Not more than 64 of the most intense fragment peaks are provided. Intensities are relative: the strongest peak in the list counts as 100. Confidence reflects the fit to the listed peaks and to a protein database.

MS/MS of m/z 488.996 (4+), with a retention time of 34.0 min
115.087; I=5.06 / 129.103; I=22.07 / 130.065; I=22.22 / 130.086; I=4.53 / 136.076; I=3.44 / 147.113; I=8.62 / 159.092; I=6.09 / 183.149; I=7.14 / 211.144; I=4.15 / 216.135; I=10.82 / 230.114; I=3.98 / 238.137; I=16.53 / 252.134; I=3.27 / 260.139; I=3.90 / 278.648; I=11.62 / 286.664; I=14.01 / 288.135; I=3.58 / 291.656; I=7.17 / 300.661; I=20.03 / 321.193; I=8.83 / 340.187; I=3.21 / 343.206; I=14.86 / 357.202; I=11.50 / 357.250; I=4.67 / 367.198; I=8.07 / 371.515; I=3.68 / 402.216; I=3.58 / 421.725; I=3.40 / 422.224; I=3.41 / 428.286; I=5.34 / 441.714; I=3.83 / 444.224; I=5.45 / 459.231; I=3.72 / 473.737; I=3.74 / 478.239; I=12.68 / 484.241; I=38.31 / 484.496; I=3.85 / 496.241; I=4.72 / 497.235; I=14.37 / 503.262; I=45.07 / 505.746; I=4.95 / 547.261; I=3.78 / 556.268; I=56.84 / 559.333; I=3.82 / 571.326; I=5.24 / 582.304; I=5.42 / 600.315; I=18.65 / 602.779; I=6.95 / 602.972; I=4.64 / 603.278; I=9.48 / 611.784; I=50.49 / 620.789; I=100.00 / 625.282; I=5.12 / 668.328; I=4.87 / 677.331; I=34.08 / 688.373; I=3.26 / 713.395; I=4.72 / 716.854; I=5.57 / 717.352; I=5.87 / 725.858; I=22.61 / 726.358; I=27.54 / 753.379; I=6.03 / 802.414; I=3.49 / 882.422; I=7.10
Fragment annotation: 147.113 [y1] | 367.198 [y3] | 496.241 [y4] | 625.282 [y5] | 753.379 [y6] | 882.422 [y7] | 441.714 [y7(2+)] | 505.746 [y8(2+)] | 556.268 [y9(2+)] | 620.789 [y10(2+)] | 677.331 [y11(2+)] | 725.858 [y12(2+)] | 484.241 [y12(3+)] | 216.135 [b2] | 402.216 [b3] | 503.262 [b4] | 252.134 [b4(2+)] | 600.315 [b5] | 300.661 [b5(2+)] | 713.395 [b6] | 357.202 [b6(2+)] | 421.725 [b7(2+)] | 129.103 [y1-H2O] | 130.086 [y1-NH3] | 497.235 [y8-NH3(2+)] | 547.261 [y9-H2O(2+)] | 611.784 [y10-H2O(2+)] | 668.328 [y11-H2O(2+)] | 716.854 [y12-H2O(2+)] | 582.304 [b5-H2O] | 291.656 [b5-H2O(2+)] | 484.496 [p-H2O(4+)] | 183.149 [internal PL-CO] | 211.144 [internal PL] | 230.114 [internal TQ] | 260.139 [internal WT-CO] | 288.135 [internal WT] | 340.187 [internal PLE] | 136.076 [imm Y] | 159.092 [imm W] | 422.224 [b7(2+) isotope] | 717.352 [y12-H2O(2+) isotope] | 726.358 [y12(2+) isotope]
Matches:
1) SKWTPLETQEKEEGYK - 99%
Molecular formula: C87H133N21O30 | Calculated monoisotopic mass: 1951.9527 Da | Intensity explained: 78% | Bonds covered: 13 of 15 | Protein's organism: Homo sapiens | Precursor neutral mass: 1951.955 Da

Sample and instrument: Species sampled: Homo sapiens. The proteins underwent trypsin digestion. Fragmented using HCD.